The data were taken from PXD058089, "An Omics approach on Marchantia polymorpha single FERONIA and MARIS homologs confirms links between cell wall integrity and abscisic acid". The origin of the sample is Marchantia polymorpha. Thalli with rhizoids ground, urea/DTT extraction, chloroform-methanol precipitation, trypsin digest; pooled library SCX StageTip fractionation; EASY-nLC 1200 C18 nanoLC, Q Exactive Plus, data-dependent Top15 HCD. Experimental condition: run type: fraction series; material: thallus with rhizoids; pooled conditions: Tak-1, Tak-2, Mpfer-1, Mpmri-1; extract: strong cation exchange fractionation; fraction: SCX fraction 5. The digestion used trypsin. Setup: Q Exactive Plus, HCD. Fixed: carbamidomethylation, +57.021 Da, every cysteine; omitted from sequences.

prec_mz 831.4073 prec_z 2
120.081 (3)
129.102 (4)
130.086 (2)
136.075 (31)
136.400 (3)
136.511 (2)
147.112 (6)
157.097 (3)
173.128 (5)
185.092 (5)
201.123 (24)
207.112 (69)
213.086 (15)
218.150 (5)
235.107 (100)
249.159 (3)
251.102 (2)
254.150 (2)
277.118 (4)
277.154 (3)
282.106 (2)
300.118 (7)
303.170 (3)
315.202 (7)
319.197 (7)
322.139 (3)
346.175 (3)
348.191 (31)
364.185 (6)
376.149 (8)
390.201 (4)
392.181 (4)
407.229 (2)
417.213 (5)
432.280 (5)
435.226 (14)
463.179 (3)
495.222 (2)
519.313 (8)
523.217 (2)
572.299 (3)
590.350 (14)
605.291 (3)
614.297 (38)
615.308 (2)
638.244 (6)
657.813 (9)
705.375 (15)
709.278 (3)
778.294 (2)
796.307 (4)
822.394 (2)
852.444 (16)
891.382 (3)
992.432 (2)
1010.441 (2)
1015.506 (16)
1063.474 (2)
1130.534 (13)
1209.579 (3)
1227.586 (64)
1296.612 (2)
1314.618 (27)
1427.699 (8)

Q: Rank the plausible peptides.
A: AYLSPDYFDASLTAK, probability 0.99

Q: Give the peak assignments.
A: 147.112 y1 | 218.150 y2 | 319.197 y3 | 432.280 y4 | 519.313 y5 | 590.350 y6 | 705.375 y7 | 852.444 y8 | 1015.506 y9 | 1130.534 y10 | 1227.586 y11 | 614.297 y11(2+) | 1314.618 y12 | 657.813 y12(2+) | 1427.699 y13 | 235.107 b2 | 348.191 b3 | 435.226 b4 | 129.102 y1-H2O | 130.086 y1-NH3 | 201.123 y2-NH3 | 1209.579 y11-H2O | 605.291 y11-H2O(2+) | 1296.612 y12-H2O | 417.213 b4-H2O | 207.112 a2 | 407.229 a4 | 822.394 precursor-H2O(2+) | 157.097 internal SP-CO | 185.092 internal SP | 213.086 internal PD | 249.159 internal YL-CO | 277.154 internal YL | 282.106 internal SPD-H2O | 300.118 internal SPD | 346.175 internal YLS-H2O | 364.185 internal YLS | 376.149 internal PDY | 463.179 internal SPDY | 523.217 internal PDYF | 638.244 internal PDYFD | 709.278 internal PDYFDA | 120.081 imm F | 136.075 imm Y

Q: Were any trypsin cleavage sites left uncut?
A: There are none.

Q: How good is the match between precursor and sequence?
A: Error in ppm: +1.0 (calculated m/z 831.4065).

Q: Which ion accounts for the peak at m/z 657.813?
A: m/z 657.813 represents y12(2+), namely the last 12 residues (SPDYFDASLTAK), charge 2+.